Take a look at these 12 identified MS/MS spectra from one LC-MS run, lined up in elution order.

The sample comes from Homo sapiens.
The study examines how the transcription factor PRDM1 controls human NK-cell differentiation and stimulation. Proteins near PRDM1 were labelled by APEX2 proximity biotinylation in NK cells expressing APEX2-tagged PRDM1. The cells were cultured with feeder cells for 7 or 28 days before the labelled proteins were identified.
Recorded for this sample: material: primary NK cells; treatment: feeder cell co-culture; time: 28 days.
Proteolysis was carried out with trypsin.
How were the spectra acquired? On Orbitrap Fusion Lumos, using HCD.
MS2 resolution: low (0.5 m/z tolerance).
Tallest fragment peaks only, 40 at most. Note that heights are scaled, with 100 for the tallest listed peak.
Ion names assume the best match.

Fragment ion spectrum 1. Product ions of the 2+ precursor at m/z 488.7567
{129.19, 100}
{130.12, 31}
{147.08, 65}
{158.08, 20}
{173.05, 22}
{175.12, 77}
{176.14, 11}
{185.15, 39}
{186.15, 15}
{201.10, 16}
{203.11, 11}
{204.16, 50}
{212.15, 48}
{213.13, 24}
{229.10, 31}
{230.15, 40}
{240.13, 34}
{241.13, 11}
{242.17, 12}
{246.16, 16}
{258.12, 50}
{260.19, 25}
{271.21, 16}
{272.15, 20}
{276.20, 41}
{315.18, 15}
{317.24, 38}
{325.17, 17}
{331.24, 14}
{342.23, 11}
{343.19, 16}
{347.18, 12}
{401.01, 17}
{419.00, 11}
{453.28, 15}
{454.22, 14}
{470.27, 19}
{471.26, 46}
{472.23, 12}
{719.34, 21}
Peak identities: 175.12 = y1, 276.20 = y2, 719.34 = y7, 258.12 = b2, 158.08 = y1-NH3, 240.13 = b2-H2O, 230.15 = a2
Matches: {"EKDTAGVTR": "90%"}
Share of listed intensity explained: 26%
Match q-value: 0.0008
Observed mass: 975.499 Da

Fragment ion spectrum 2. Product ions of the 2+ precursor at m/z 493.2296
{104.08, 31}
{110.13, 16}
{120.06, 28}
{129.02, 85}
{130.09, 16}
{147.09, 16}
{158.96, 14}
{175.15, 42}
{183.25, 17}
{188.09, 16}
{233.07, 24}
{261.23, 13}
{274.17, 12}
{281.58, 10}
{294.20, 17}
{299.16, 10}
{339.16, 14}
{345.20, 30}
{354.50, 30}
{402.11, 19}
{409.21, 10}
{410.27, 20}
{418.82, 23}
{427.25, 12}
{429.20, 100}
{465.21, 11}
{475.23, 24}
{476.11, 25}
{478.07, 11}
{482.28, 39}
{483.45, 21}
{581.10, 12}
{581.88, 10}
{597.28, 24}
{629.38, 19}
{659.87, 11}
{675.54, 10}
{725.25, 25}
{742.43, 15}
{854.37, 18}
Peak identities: 175.15 = y1, 274.17 = y2, 345.20 = y3, 482.28 = y4, 597.28 = y5, 299.16 = y5(2+), 725.25 = y6, 854.37 = y7, 465.21 = y4-NH3, 233.07 = a2, 476.11 = a4, 110.13 = immonium H
Matches: {"MEQDHAVR": "99%"}
Share of listed intensity explained: 31%
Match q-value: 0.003
Observed mass: 984.445 Da

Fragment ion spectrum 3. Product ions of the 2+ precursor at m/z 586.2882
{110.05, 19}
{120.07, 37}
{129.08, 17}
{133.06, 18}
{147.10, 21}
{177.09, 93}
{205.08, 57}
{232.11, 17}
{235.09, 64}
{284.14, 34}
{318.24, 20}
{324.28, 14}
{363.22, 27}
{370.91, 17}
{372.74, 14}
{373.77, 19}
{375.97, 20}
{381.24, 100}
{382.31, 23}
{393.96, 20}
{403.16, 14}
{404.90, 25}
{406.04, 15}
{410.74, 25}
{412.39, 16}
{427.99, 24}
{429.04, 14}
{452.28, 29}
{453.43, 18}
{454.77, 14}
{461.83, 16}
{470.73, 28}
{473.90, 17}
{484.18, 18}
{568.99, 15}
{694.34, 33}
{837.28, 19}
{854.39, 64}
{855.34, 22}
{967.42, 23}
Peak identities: 147.10 = y1, 284.14 = y2, 381.24 = y3, 452.28 = y4, 694.34 = y6, 854.39 = y7, 967.42 = y8, 484.18 = y8(2+), 205.08 = b2, 318.24 = b3, 129.08 = y1-H2O, 363.22 = y3-H2O, 177.09 = a2, 110.05 = immonium H, 120.07 = immonium F, 382.31 = y3 M+1, 855.34 = y7 M+1
Matches: {"GFLC[Carbamidomethyl]NQAPHK": "99%"}
Share of listed intensity explained: 58%
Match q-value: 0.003
Observed mass: 1170.562 Da

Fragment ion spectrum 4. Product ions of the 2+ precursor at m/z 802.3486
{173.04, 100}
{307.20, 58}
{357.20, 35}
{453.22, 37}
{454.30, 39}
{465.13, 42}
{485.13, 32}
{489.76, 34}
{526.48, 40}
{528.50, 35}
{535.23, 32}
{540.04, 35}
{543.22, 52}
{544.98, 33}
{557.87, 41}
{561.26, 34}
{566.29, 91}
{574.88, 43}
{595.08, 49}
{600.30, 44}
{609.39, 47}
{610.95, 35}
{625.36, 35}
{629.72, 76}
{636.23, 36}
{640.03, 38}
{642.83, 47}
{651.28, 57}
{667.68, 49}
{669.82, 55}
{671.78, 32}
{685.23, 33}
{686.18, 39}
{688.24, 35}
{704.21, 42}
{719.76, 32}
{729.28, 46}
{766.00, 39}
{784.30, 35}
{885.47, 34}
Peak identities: 307.20 = y2, 465.13 = y4, 566.29 = y5, 729.28 = y6, 885.47 = y8, 173.04 = a2
Matches: {"SLDSNDSGVYTSAC[Carbamidomethyl]K": "90%"}
Share of listed intensity explained: 21%
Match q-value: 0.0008
Observed mass: 1602.683 Da

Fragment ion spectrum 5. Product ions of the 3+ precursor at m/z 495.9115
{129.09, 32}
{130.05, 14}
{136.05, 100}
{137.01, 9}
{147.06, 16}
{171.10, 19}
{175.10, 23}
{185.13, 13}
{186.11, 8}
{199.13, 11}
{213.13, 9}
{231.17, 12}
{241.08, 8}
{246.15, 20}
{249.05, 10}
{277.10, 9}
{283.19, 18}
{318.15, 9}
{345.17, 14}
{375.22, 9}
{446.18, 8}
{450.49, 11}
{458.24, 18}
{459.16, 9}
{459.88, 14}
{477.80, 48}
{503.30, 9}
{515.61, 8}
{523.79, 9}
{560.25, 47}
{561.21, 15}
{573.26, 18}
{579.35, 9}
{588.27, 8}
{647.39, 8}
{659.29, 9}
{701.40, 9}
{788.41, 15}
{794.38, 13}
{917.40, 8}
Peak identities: 175.10 = y1, 345.17 = y3, 458.24 = y4, 573.26 = y5, 701.40 = y6, 788.41 = y7, 917.40 = y8, 523.79 = y9(2+), 588.27 = y10(2+), 579.35 = y10-H2O(2+), 647.39 = b11-H2O(2+), 283.19 = a2, 136.05 = immonium Y
Matches: {"YFEEESKDLAVR": "99%"}
Share of listed intensity explained: 39%
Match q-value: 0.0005
Observed mass: 1484.713 Da

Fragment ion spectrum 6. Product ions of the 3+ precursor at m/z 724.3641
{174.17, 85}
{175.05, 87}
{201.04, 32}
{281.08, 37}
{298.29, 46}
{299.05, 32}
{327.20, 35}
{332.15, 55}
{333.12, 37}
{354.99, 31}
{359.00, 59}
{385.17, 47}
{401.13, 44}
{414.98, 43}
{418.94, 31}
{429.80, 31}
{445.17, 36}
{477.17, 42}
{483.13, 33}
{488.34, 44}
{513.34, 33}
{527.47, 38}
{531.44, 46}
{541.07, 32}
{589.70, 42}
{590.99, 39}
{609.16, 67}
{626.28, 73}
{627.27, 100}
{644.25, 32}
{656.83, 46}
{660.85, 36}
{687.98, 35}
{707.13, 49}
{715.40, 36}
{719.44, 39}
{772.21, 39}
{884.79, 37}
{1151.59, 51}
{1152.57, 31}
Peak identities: 359.00 = y3, 626.28 = y6, 1151.59 = y11, 656.83 = y12(2+), 772.21 = y14(2+), 884.79 = y16(2+), 332.15 = b3, 175.05 = y1 or a2, 1152.57 = y11 M+1
Matches: {"MAEALLAC[Carbamidomethyl]C[Carbamidomethyl]PGDQKPGILAR": "90%"}
Share of listed intensity explained: 27%
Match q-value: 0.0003
Observed mass: 2170.070 Da

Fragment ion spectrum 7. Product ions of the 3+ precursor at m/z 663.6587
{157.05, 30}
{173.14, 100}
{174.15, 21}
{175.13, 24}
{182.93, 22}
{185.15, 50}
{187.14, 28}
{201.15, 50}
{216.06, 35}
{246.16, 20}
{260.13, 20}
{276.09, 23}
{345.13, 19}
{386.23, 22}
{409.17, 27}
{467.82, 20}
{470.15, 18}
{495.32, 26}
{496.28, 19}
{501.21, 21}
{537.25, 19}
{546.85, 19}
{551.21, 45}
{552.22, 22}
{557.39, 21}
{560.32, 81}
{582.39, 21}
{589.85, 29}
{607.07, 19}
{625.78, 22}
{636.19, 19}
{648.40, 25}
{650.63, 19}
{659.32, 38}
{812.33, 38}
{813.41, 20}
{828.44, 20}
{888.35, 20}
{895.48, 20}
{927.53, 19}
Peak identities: 409.17 = y3, 537.25 = y4, 888.35 = y7, 659.32 = y11(2+), 201.15 = b2, 551.21 = b11(2+), 276.09 = y2-H2O, 173.14 = a2, 260.13 = a3
Matches: {"SLSQEGASVEIMGYKDFK": "90%"}
Share of listed intensity explained: 30%
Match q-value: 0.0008
Observed mass: 1987.954 Da

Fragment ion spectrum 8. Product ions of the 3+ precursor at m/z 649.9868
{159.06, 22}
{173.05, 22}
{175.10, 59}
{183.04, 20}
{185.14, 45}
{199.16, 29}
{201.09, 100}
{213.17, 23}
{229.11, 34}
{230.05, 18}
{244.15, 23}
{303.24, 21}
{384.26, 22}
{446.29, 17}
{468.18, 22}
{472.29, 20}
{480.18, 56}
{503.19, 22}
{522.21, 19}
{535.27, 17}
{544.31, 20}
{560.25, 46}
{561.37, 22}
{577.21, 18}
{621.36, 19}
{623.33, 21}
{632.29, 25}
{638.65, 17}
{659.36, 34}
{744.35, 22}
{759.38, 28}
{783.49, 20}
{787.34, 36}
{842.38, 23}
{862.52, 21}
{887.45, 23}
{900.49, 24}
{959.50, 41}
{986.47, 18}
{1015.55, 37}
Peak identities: 175.10 = y1, 303.24 = y2, 544.31 = y4, 659.36 = y5, 787.34 = y6, 900.49 = y7, 1015.55 = y8, 623.33 = y10(2+), 229.11 = b2, 887.45 = b15(2+), 201.09 = a2
Matches: {"DLC[Carbamidomethyl]SLDTQDLQDQLKR": "99%"}
Share of listed intensity explained: 36%
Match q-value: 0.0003
Observed mass: 1946.939 Da

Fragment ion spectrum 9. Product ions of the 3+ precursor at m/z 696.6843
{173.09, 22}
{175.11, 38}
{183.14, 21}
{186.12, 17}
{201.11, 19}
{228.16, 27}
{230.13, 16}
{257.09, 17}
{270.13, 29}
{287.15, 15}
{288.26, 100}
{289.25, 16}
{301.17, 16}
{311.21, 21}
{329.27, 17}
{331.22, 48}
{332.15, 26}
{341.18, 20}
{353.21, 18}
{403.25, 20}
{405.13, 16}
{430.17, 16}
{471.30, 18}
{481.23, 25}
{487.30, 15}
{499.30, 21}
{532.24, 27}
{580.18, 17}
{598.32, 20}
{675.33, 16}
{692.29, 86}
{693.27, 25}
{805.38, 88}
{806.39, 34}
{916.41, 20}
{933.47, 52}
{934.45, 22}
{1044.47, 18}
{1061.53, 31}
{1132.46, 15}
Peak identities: 175.11 = y1, 288.26 = y2, 403.25 = y3, 532.24 = y4, 692.29 = y5, 805.38 = y6, 933.47 = y7, 1061.53 = y8, 1132.46 = y9, 201.11 = b2, 329.27 = b3, 499.30 = b5, 598.32 = b6, 270.13 = y2-H2O, 675.33 = y5-NH3, 916.41 = y7-NH3, 1044.47 = y8-NH3, 183.14 = b2-H2O, 311.21 = b3-H2O, 481.23 = b5-H2O, 173.09 = a2, 301.17 = a3, 471.30 = a5, 693.27 = y5 M+1, 806.39 = y6 M+1, 934.45 = y7 M+1
Matches: {"VTQGLVAGETAQQIC[Carbamidomethyl]EDLR": "99%"}
Share of listed intensity explained: 74%
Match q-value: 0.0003
Observed mass: 2087.031 Da

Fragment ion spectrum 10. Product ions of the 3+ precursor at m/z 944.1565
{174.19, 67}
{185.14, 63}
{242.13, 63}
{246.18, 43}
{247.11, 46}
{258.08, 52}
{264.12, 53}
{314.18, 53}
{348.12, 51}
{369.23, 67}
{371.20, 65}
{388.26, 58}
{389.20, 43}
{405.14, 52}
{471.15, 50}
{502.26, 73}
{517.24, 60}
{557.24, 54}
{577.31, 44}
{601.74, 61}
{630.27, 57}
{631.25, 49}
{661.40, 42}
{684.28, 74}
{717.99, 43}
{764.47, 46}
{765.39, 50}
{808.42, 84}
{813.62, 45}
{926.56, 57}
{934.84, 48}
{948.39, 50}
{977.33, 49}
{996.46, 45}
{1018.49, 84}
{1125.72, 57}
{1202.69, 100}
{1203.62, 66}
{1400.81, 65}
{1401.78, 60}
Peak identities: 369.23 = y3, 185.14 = y3(2+), 808.42 = y8, 1018.49 = y10, 1202.69 = y12, 1400.81 = y14, 765.39 = y16(2+), 813.62 = y17(2+), 948.39 = b11, 764.47 = b17(2+) or b9, 1203.62 = y12 M+1, 1401.78 = y14 M+1
Matches: {"GASEGPPAPALPC[Carbamidomethyl]PGAPTPSPLPTVAAPPR": "90%"}
Share of listed intensity explained: 34%
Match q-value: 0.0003
Observed mass: 2829.448 Da

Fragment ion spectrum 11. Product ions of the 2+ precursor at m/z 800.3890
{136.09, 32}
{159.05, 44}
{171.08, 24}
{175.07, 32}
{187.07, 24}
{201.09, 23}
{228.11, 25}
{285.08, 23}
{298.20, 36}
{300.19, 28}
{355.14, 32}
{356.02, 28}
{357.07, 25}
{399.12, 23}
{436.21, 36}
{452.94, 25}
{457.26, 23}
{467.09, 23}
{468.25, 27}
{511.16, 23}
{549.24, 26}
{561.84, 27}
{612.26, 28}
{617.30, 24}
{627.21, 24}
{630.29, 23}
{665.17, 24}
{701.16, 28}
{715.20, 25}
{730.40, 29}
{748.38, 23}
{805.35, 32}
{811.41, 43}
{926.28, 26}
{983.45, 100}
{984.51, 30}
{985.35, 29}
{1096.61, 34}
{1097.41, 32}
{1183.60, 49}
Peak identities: 436.21 = y3, 549.24 = y4, 811.41 = y6, 983.45 = y8, 1096.61 = y9, 1183.60 = y10, 617.30 = b6, 630.29 = y5-H2O, 298.20 = b3-H2O, 399.12 = b4-H2O, 175.07 = y1 or a2, 136.09 = immonium Y, 984.51 = y8 M+1
Matches: {"DSLTSLGDYVLTC[Carbamidomethyl]R": "99%"}
Share of listed intensity explained: 40%
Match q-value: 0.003
Observed mass: 1598.763 Da

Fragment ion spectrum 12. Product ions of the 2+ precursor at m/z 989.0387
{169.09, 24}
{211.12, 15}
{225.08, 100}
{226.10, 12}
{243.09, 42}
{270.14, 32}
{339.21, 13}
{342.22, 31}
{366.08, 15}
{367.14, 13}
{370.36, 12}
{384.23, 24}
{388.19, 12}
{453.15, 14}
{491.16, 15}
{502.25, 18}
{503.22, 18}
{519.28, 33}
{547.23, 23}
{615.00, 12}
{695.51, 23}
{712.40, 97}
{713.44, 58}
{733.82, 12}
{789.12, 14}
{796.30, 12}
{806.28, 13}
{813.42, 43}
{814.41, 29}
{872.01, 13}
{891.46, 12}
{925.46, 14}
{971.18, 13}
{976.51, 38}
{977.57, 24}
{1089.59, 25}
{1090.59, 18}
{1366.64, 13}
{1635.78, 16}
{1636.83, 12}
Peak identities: 388.19 = y3, 502.25 = y4, 712.40 = y6, 813.42 = y7, 976.51 = y8, 1089.59 = y9, 1366.64 = y11, 1635.78 = y14, 243.09 = b2, 342.22 = b3, 225.08 = b2-H2O, 713.44 = y6 M+1, 977.57 = y8 M+1, 1090.59 = y9 M+1, 1636.83 = y14 M+1
Matches: {"[Acetyl]-SLVPATNYIYTPLNQLK": "99%"}
Share of listed intensity explained: 56%
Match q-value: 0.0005
Observed mass: 1976.063 Da